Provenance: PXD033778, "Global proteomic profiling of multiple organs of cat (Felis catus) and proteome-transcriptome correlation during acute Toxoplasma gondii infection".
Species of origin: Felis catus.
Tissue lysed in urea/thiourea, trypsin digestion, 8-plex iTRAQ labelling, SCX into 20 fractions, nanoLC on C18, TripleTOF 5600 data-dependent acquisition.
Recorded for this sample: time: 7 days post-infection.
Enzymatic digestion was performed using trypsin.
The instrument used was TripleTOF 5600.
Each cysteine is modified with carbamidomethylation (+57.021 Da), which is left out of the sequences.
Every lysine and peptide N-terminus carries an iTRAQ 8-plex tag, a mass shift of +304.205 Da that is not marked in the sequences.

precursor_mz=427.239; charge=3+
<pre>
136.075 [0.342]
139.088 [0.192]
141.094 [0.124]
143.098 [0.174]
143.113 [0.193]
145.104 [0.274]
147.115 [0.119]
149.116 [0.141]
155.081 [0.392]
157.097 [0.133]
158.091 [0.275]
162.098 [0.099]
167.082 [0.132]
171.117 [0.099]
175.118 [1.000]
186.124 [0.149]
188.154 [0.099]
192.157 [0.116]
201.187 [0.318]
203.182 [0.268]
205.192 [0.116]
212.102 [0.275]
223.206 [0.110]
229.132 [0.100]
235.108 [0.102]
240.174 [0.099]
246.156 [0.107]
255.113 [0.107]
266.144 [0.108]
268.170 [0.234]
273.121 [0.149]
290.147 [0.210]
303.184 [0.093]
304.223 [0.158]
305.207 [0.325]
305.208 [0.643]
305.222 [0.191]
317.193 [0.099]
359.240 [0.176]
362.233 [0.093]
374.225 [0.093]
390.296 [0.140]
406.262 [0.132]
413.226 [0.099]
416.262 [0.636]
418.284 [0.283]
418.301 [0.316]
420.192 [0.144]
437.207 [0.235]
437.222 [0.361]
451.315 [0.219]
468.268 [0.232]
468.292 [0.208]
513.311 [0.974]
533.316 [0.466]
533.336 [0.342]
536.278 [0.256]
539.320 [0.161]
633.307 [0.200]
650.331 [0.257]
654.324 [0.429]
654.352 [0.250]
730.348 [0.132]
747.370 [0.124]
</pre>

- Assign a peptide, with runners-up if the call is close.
  1) IDPNVFDR (prob. 90%)

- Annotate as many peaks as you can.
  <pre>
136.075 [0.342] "unassigned"
139.088 [0.192] "unassigned"
141.094 [0.124] "unassigned"
143.098 [0.174] "unassigned"
143.113 [0.193] "unassigned"
145.104 [0.274] "unassigned"
147.115 [0.119] "unassigned"
149.116 [0.141] "unassigned"
155.081 [0.392] "unassigned"
157.097 [0.133] "unassigned"
158.091 [0.275] "y1-NH3"
162.098 [0.099] "unassigned"
167.082 [0.132] "unassigned"
171.117 [0.099] "unassigned"
175.118 [1.000] "y1"
186.124 [0.149] "unassigned"
188.154 [0.099] "unassigned"
192.157 [0.116] "unassigned"
201.187 [0.318] "unassigned"
203.182 [0.268] "unassigned"
205.192 [0.116] "unassigned"
212.102 [0.275] "unassigned"
223.206 [0.110] "unassigned"
229.132 [0.100] "unassigned"
235.108 [0.102] "unassigned"
240.174 [0.099] "unassigned"
246.156 [0.107] "unassigned"
255.113 [0.107] "unassigned"
266.144 [0.108] "unassigned"
268.170 [0.234] "unassigned"
273.121 [0.149] "y2-NH3"
290.147 [0.210] "y2"
303.184 [0.093] "unassigned"
304.223 [0.158] "unassigned"
305.207 [0.325] "unassigned"
305.208 [0.643] "whole tag"
305.222 [0.191] "unassigned"
317.193 [0.099] "unassigned"
359.240 [0.176] "unassigned"
362.233 [0.093] "unassigned"
374.225 [0.093] "unassigned"
390.296 [0.140] "a1"
406.262 [0.132] "unassigned"
413.226 [0.099] "unassigned"
416.262 [0.636] "unassigned"
418.284 [0.283] "unassigned"
418.301 [0.316] "b1"
420.192 [0.144] "y3-NH3"
437.207 [0.235] "y3"
437.222 [0.361] "unassigned"
451.315 [0.219] "unassigned"
468.268 [0.232] "unassigned"
468.292 [0.208] "unassigned"
513.311 [0.974] "unassigned"
533.316 [0.466] "b2"
533.336 [0.342] "unassigned"
536.278 [0.256] "y4"
539.320 [0.161] "unassigned"
633.307 [0.200] "y5-NH3"
650.331 [0.257] "y5"
654.324 [0.429] "unassigned"
654.352 [0.250] "unassigned"
730.348 [0.132] "y6-NH3"
747.370 [0.124] "y6"
</pre>

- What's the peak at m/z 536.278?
  Peak m/z 536.278 -> y4: the last 4 residues (VFDR), charge 1+.